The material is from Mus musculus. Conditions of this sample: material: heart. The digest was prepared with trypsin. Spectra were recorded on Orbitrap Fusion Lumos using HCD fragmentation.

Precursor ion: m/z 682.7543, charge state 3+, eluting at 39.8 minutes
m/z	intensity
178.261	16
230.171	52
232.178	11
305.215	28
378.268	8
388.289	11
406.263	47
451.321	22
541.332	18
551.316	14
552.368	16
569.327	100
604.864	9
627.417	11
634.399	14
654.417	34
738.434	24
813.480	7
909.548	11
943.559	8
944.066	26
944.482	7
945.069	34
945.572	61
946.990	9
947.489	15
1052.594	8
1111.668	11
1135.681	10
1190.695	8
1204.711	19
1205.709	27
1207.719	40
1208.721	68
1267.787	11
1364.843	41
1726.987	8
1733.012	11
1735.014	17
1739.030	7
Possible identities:
1. (+304.21)-TYIPPK(+304.21)GETK(+304.21) | confident, 99%
Molecular formula: C76[13C]21H159N15[15N]6O25; Precursor mass error: +3.3 ppm; Intensity explained: 44%; Protein: High mobility group protein B1 (Hmgb1, P63158); Residues: 77-86; Order not fixed by the main ion series: P5-K6, G7-E8
Fragment ions:
178.261	16	unknown
230.171	52	unknown
232.178	11	unknown
305.215	28	intact tag
378.268	8	a1
388.289	11	unknown
406.263	47	b1
451.321	22	y1
541.332	18	a2
551.316	14	b2-H2O
552.368	16	y2
569.327	100	b2
604.864	9	unknown
627.417	11	PPK(+304.21) internal
634.399	14	y6^2+
654.417	34	a3
738.434	24	y4
813.480	7	PPK(+304.21)GE internal
909.548	11	unknown
943.559	8	unknown
944.066	26	unknown
944.482	7	unknown
945.069	34	unknown
945.572	61	unknown
946.990	9	unknown
947.489	15	unknown
1052.594	8	unknown
1111.668	11	unknown
1135.681	10	unknown
1190.695	8	unknown
1204.711	19	unknown
1205.709	27	unknown
1207.719	40	unknown
1208.721	68	unknown
1267.787	11	y6
1364.843	41	y7
1726.987	8	unknown
1733.012	11	unknown
1735.014	17	unknown
1739.030	7	unknown